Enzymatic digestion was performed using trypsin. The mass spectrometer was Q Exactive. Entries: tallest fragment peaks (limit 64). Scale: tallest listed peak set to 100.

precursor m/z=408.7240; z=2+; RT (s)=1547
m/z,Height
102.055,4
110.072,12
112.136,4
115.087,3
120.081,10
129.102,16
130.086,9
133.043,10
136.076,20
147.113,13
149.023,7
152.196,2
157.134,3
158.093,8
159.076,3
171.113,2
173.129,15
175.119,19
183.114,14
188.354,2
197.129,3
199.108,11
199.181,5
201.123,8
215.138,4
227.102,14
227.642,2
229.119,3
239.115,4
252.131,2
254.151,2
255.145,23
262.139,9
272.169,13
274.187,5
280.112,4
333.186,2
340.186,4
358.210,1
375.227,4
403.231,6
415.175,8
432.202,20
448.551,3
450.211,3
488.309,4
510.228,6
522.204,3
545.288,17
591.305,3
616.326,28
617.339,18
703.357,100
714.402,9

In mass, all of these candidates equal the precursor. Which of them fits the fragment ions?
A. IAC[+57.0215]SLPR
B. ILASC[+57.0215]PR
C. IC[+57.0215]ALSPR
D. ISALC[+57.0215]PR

It's D: ISALC[+57.0215]PR. b and y ion matches: 3 for A, 4 for B, 3 for C and 7 for D.

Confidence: very strong, 99%
Peaks accounted for:
ion	m/z
C(cam) immonium	133.043
y1-NH3	158.093
int. SA	159.076
a2	173.129
y1	175.119
b2-H2O	183.114
b2	201.123
b3-H2O	254.151
y2-NH3	255.145
y2	272.169
y3-NH3	415.175
y3	432.202
y4	545.288
y5	616.326
y6	703.357